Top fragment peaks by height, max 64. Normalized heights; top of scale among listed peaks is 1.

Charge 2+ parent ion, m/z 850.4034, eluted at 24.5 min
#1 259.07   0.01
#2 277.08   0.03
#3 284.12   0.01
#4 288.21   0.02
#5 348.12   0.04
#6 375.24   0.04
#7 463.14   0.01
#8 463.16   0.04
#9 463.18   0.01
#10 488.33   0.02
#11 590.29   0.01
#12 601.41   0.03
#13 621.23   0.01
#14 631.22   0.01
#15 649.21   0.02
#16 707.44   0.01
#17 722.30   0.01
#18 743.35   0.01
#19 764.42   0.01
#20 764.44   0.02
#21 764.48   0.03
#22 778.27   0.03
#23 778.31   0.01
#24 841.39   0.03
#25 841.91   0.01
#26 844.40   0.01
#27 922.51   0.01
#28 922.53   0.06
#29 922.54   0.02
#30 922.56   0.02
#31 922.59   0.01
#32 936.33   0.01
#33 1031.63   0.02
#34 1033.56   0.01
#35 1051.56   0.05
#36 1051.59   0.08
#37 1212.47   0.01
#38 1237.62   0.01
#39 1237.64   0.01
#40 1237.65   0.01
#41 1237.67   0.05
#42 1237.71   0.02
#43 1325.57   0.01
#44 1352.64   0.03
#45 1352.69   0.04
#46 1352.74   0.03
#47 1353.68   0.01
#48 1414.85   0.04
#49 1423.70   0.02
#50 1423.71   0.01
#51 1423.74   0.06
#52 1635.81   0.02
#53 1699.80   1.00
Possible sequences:
* M[Oxidation]EADWEASYLLSLR [99%]
Mods: oxidation on M1
Molecular formula: C75H114N18O25S
Calculated mass: 1698.7923 Da
Explained intensity: 70%
Bond coverage: 10 of 13
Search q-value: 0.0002
Observed mass: 1698.792 Da
Annotated peaks:
  259.07 b2-H2O
  277.08 b2
  288.21 y2
  348.12 b3
  375.24 y3
  463.16 b4
  488.33 y4
  601.41 y5
  631.22 b5-H2O
  778.27 b6
  841.39 parent-H2O²⁺
  922.53 y8
  936.33 b8
  1033.56 y9-H2O
  1051.59 y9
  1212.47 b10
  1237.65 y10
  1325.57 b11
  1352.69 y11
  1423.71 y12
  1699.80 parent

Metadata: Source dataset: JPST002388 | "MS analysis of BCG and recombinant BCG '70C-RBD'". Recorded for this sample: organism: Mycobacterium bovis BCG; medium: Sauton medium; extract: SDS-PAGE gel band, in-gel trypsin digest. Enzyme: trypsin. Mass spectrometer used: TripleTOF 5600.